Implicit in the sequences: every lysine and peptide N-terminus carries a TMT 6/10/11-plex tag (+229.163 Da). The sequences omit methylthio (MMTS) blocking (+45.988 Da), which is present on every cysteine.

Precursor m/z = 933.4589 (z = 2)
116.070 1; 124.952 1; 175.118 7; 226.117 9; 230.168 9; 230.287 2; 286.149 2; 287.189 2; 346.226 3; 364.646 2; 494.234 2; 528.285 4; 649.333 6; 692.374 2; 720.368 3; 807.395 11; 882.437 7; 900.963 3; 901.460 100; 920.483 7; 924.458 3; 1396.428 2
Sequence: GSSSTASLPM[Oxidation]SSPQQR [0.90]
PTMs: oxidation on M10
Theoretical neutral mass: 1864.9152 Da
Mass error: -6.4 ppm
Intensity explained: 88%
Backbone bonds with an ion: 7 of 15
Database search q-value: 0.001
What each peak is: 175.118 = y(1) | 230.168 = intact tag | 286.149 = y(2)-NH3 | 287.189 = b(1) | 346.226 = a(2) | 528.285 = y(4) | 649.333 = b(5) | 692.374 = a(6) | 720.368 = b(6) | 807.395 = b(7) | 882.437 = y(8)-CH4SO | 901.460 = prec-CH4SO++ | 920.483 = b(8) | 924.458 = prec-H2O++

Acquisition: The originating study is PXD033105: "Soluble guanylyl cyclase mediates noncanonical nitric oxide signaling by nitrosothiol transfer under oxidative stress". The study's record names Mus musculus and Rattus norvegicus. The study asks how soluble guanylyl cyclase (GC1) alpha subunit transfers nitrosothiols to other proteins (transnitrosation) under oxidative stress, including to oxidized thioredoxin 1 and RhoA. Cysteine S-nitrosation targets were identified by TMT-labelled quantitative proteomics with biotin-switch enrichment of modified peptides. The protease used was trypsin. Spectra were acquired on Q Exactive HF.